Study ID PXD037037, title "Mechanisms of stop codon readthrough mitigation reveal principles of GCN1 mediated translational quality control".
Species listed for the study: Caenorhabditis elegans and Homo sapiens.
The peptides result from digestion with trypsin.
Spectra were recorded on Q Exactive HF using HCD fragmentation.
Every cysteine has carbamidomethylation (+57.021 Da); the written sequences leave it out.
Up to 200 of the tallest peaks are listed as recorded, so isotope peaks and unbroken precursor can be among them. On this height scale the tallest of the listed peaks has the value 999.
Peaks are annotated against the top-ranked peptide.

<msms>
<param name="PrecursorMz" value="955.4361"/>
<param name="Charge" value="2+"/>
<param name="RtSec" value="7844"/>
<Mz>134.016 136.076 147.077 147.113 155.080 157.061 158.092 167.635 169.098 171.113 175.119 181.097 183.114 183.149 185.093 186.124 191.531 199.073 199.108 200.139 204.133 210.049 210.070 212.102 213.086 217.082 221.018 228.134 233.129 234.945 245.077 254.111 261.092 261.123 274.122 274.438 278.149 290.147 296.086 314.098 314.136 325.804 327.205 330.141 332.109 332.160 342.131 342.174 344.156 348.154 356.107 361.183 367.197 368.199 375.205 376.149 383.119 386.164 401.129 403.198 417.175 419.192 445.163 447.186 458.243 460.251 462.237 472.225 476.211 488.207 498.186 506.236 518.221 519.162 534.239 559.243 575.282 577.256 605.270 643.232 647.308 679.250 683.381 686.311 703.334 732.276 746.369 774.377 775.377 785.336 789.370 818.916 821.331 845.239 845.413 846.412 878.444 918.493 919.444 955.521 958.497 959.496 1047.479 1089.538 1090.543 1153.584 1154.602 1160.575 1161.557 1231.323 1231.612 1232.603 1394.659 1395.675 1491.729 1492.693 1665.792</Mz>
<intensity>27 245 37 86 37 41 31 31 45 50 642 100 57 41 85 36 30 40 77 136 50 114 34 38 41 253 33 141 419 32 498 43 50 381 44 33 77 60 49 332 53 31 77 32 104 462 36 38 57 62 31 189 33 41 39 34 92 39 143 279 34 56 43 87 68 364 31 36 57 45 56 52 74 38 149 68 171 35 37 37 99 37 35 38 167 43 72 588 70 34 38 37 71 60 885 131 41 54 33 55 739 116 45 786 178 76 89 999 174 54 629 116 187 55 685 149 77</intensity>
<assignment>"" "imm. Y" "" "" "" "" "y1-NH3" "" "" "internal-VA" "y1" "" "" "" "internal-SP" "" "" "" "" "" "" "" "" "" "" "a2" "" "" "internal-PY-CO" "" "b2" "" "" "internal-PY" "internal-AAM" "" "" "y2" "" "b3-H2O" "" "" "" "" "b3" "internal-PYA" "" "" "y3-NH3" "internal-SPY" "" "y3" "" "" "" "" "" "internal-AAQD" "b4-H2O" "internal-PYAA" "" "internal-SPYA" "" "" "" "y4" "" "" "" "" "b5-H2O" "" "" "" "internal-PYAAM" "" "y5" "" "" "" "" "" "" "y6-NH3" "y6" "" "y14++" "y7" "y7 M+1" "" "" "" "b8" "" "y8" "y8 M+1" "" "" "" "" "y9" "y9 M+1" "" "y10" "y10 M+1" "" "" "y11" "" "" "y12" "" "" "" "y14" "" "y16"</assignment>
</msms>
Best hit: DESSPYAAMLAAQDVADR
Confidence in the match: confident
Modified residues: none | Molecular formula: C79H124N22O31S | Share of listed intensity explained: 72% | Protein: Small ribosomal subunit protein uS11 (rps-14, P48150) | Order not shown by the fragments: D1-E2, P5-Y6